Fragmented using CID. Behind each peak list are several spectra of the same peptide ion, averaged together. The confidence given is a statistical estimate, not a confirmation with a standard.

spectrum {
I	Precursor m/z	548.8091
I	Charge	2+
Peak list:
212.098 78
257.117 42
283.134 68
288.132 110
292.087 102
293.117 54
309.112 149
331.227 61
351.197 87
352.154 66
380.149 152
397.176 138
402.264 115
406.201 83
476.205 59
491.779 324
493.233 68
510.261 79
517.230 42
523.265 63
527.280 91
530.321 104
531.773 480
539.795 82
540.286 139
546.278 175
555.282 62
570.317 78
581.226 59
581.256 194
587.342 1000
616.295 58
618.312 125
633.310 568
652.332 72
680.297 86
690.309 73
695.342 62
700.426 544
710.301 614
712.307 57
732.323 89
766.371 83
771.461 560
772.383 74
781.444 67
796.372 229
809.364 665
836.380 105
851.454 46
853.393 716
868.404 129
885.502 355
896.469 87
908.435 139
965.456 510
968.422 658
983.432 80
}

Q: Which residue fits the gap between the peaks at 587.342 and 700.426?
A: The distance between the peaks is 113.084, which fits the residue mass of leucine or isoleucine (L/I), 113.084.

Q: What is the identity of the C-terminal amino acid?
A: Residue: lysine (K).

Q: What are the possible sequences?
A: {"NPNAIGQAIAK": 0.99}

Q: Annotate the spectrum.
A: b2 = 212.098; int(GQA) = 257.117; int(PNA) = 283.134; b3-NH3 = 309.112; y3 = 331.227; b4-NH3 = 380.149; b4 = 397.176; y4 = 402.264; y10²⁺ = 491.779; b5-NH3 = 493.233; b5 = 510.261; y5 = 530.321; parent-H2O²⁺ = 539.795; parent-NH3²⁺ = 540.286; y6-NH3 = 570.317; y6 = 587.342; b7 = 695.342; y7 = 700.426; b8 = 766.371; y8 = 771.461; y9 = 885.502

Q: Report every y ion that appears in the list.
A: y3, y4, y5, y6, y7, y8, y9 and y10.

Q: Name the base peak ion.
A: mz=587.342; ion=y6; description=the last 6 residues (GQAIAK), charge 1+

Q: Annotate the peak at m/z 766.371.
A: The annotation at m/z 766.371 is b8, which stands for the first 8 residues (NPNAIGQA), charge 1+.

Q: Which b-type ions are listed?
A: b2, b4, b5, b7 and b8.